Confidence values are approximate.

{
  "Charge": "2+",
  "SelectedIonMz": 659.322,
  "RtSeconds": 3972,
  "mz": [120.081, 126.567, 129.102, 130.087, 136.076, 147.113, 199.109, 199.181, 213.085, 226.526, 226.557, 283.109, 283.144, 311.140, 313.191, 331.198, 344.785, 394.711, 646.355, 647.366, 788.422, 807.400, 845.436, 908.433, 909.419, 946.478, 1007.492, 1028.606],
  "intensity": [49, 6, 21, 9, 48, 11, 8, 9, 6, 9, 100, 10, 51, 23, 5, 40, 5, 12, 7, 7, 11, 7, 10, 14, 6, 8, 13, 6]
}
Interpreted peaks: 283.14: a2 | 120.08: immonium F | 136.08: immonium Y | 331.20: y3 | 311.14: b2 | 129.10: y1-H2O | 908.43: y8 | 1007.49: y9 | 147.11: y1 | 130.09: y1-NH3 | 807.40: y7 | 313.19: y3-H2O
Top hit: YFVTFDDVPSK (confidence 99%)
Intensity explained: 57%; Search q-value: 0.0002; Source protein: ABM domain-containing protein (FOMPIDRAFT_1026285, S8DL44); Stretches of unproven order: Y1-F2, F5-V8, P9-S10

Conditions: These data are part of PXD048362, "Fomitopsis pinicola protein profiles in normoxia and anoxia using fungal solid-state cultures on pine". Sample organism: Fomitopsis pinicola. The enzyme used for digestion was trypsin. Instrument: Orbitrap Exploris 480.